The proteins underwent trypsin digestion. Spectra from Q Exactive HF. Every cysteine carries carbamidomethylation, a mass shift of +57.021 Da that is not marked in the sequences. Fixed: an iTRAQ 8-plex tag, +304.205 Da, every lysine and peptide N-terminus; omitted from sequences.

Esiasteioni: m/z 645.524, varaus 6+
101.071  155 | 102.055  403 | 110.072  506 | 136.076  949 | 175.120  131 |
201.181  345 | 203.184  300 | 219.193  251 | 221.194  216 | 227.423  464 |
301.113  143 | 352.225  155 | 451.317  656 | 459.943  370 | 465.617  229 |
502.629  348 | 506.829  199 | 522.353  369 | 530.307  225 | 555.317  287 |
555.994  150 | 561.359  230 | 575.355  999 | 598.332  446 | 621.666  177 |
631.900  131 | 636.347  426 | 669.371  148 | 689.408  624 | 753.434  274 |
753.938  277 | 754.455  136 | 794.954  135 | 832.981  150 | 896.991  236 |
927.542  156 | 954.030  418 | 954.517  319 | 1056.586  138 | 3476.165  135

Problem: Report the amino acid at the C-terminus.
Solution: K, that is, lysine.

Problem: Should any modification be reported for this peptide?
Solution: No modifications to list.

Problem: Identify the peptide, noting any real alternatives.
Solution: LERPVIHIDQTGENVLVETLNHELYEAK (confidence 0.99)

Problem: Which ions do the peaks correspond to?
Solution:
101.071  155 [immonium Q] | 102.055  403 [immonium E] | 110.072  506 [immonium H] | 136.076  949 [immonium Y] | 175.120  131 [?] |
201.181  345 [?] | 203.184  300 [?] | 219.193  251 [?] | 221.194  216 [?] | 227.423  464 [?] |
301.113  143 [int(GEN)] | 352.225  155 [b3++] | 451.317  656 [y1] | 459.943  370 [b9+++] | 465.617  229 [?] |
502.629  348 [b10+++] | 506.829  199 [b6++] | 522.353  369 [y2] | 530.307  225 [?] | 555.317  287 [b12+++] |
555.994  150 [?] | 561.359  230 [?] | 575.355  999 [b7++] | 598.332  446 [b13+++] | 621.666  177 [?] |
631.900  131 [b8++] | 636.347  426 [b14+++] | 669.371  148 [b15+++] | 689.408  624 [b9++] | 753.434  274 [b10++] |
753.938  277 [b10++ isotope] | 754.455  136 [?] | 794.954  135 [b11-H2O++] | 832.981  150 [?] | 896.991  236 [b13++] |
927.542  156 [y5] | 954.030  418 [?] | 954.517  319 [?] | 1056.586  138 [y6] | 3476.165  135 [?]

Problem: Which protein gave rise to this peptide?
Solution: Amine oxidase (MAOB, A0A452FZL6), residues 91 to 118.

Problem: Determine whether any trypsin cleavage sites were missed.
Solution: No site was missed.